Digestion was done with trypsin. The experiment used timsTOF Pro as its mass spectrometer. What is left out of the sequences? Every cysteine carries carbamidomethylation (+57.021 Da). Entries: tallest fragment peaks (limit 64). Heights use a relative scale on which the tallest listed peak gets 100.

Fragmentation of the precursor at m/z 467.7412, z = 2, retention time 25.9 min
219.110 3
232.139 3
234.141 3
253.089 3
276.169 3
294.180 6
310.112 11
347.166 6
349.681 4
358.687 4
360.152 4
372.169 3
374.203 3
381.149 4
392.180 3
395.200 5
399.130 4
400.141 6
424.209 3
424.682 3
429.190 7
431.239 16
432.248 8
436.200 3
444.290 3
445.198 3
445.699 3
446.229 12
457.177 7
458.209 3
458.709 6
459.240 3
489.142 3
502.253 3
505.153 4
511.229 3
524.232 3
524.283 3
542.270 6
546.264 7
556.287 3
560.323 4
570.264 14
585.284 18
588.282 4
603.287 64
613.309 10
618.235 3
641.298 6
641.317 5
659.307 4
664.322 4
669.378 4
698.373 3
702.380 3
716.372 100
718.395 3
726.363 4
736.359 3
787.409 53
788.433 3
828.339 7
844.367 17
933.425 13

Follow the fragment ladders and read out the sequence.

Precursor neutral mass is 933.468 Da (m/z 467.7412, charge state 2+).

y series, C-terminal end first, starting from the mass of water plus a proton (19.018):
y2 294.180: +275.162 = a gap that fits F + K (order open)
y3 431.239: +137.059 = H
y4 546.264: +115.025 = D
y5 603.287: +57.023 = G
y6 716.372: +113.085 = L/I
y7 787.409: +71.037 = A
MH+ exceeds the last y ion by 147.07, corresponding to F

b series (read from the N-terminus; start 1.007, a proton):
b2 219.110: +218.103 = a gap that fits A + F (order open)
b(n) 641.298: +422.188 = an unresolved gap
Subtracting water and the last b ion from MH+: 275.17 = a gap that fits F + K (order open)

Result: FALGDH[275.162 Da], incomplete where a mass is shown. Any L could be I.

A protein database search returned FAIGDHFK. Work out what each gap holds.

FK accounts for the 275.162 gap (calc. 275.163).
Total: 933.471 Da calculated, 933.468 Da from the precursor.

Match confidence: 0.99
Ion assignments:
| m/z | ion |
|---|---|
| 294.18 | y2 |
| 431.24 | y3 |
| 546.26 | y4 |
| 603.29 | y5 |
| 716.37 | y6 |
| 358.69 | y6(2+) |
| 787.41 | y7 |
| 219.11 | b2 |
| 641.30 | b6 |
| 276.17 | y2-H2O |
| 585.28 | y5-H2O |
| 349.68 | y6-H2O(2+) |
| 613.31 | a6 |
| 310.11 | int(GDH) |